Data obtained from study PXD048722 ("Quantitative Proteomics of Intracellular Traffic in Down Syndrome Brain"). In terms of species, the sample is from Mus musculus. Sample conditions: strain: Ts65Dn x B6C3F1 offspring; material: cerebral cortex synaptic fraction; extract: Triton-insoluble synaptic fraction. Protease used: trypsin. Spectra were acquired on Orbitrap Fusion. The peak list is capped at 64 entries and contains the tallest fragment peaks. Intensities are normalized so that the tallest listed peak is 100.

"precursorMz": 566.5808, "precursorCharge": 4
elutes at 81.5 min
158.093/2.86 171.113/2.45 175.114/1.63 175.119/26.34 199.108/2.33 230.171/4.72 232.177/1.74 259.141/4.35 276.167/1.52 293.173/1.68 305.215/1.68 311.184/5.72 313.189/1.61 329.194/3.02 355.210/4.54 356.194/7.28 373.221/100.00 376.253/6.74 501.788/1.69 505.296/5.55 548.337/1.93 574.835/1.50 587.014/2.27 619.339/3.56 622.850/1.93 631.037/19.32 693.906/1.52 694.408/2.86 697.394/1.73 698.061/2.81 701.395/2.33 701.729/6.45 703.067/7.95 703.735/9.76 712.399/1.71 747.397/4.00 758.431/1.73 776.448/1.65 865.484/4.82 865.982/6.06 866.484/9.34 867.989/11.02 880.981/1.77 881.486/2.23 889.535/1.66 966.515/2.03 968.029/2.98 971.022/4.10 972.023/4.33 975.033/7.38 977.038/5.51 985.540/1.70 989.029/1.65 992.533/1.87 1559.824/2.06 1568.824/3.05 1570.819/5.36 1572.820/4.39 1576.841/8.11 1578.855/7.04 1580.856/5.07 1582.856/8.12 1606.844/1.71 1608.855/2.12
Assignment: (tmtpro)-AENQVRLEVK(tmtpro)DPTR (prob. 99%)
Mods: a TMTpro tag on the N-terminus and a TMTpro tag on K10
Theoretical neutral mass: 2262.2941 Da
Share of listed intensity explained: 54%
Precursor neutral mass: 2262.294 Da
Order not fixed by the main ion series: V5-R6, V9-D11
Labelled peaks: y(1)-NH3 (158.093); PT-CO internal (171.113); y(1) (175.119); PT internal (199.108); y(2)-NH3 (259.141); y(2) (276.167); cleaved tag (305.215); y(3)-H2O (355.210); y(3)-NH3 (356.194); y(3) (373.221); b(1) (376.253); b(6)^2+ (501.788); b(2) (505.296); K(tmtpro)D internal (548.337); y(7)^2+ (574.835); y(12)^3+ (587.014); b(3) (619.339); b(8)^2+ (622.850); b(11)^3+ (631.037); b(4) (747.397); EVK(tmtpro)D internal (776.448); b(6)-NH3 (985.540)